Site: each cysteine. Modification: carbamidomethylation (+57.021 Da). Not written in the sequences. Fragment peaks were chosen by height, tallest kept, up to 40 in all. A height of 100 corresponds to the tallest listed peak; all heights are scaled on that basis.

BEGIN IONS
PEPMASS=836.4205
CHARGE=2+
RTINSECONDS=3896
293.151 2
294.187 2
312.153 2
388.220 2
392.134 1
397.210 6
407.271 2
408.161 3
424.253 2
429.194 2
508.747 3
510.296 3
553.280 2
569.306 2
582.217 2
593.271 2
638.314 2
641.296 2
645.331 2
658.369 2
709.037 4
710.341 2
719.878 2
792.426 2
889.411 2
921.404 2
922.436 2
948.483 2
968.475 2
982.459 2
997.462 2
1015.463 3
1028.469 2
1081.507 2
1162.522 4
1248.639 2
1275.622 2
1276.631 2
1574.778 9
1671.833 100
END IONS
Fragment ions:
* 397.210 = y3+ +YSK
* 510.296 = y4+ +L
* 948.483 = y8+
* 1574.778 = y14+
* 294.187 = b3+ +PPV
* 407.271 = b4+ +L
* 1015.463 = b10+
* 1162.522 = b11+ +F
* 1275.622 = b12+ +L
* 997.462 = b10-H2O+
* 1671.833 = p+
* 1276.631 = b12+ M+1
Rank 1: PPVLDSDGSFFLYSK (0.99)
Modified residues: none | Molecular formula: C79H114N16O24 | Calculated mass: 1670.8192 Da | Mass error: +4.3 ppm | Share of listed intensity explained: 71% | Backbone bonds with an ion: 7 of 14 | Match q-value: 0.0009 | Neutral mass: 1670.826 Da | Cleavage: one end was not made by the enzyme | Residues whose order the peaks leave open: P2-V3, D5-D7, G8-F10, Y13-K15

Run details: Digestion: trypsin. Measurements were performed with Q Exactive as the instrument.